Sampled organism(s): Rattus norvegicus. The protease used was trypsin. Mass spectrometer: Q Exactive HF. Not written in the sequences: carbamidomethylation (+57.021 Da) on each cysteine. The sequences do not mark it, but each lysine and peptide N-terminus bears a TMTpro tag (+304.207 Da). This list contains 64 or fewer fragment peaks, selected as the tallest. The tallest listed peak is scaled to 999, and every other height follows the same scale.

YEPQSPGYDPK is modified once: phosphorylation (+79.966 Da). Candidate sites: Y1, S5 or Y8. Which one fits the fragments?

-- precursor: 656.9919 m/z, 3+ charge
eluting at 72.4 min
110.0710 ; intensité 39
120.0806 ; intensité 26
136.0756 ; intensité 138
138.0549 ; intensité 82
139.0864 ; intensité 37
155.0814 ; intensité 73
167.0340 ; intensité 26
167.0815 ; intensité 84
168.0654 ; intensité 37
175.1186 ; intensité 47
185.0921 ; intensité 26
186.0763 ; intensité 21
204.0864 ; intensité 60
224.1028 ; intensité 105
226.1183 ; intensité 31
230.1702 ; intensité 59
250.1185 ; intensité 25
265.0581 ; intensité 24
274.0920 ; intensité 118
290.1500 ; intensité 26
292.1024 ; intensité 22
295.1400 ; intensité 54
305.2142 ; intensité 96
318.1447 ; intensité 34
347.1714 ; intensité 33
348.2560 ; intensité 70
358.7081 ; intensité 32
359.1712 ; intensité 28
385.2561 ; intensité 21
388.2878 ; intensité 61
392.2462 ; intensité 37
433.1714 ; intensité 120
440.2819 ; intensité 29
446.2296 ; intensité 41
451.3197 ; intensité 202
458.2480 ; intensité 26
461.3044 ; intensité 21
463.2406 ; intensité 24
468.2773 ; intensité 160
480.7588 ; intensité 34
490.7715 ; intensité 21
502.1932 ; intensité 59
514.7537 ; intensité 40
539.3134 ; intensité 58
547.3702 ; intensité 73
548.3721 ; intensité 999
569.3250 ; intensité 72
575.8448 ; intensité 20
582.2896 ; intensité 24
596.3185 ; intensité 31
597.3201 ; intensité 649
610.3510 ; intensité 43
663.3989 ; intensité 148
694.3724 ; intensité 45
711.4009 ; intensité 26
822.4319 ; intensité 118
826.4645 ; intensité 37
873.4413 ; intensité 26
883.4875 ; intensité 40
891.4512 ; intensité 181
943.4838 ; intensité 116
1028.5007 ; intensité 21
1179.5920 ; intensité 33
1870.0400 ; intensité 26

When tested against y6++ at 490.7715, y4 at 826.4645 and y5 at 883.4875, the placement at S5 holds and the placement at Y8 does not. There is a fit between b1 at 468.2773, b2 at 597.3201 and b4 at 822.4319 and S5, and none between b1 at 468.2773, b2 at 597.3201 and b4 at 822.4319 and Y1. So it is S5: YEPQS(+79.97)PGYDPK.

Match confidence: 0.99
Fragment annotation: 451.3197 is y1, 548.3721 is y2, 663.3989 is y3, 826.4645 is y4, 883.4875 is y5, 490.7715 is y6++, 468.2773 is b1, 597.3201 is b2, 694.3724 is b3, 822.4319 is b4, 891.4512 is b5-H3PO4, 440.2819 is a1, 569.3250 is a2, 155.0814 is internal PG, 226.1183 is internal PQ, 265.0581 is internal S(+79.97)P, 318.1447 is internal PGY, 433.1714 is internal PGYD, 136.0756 is imm(Y), 305.2142 is tag ion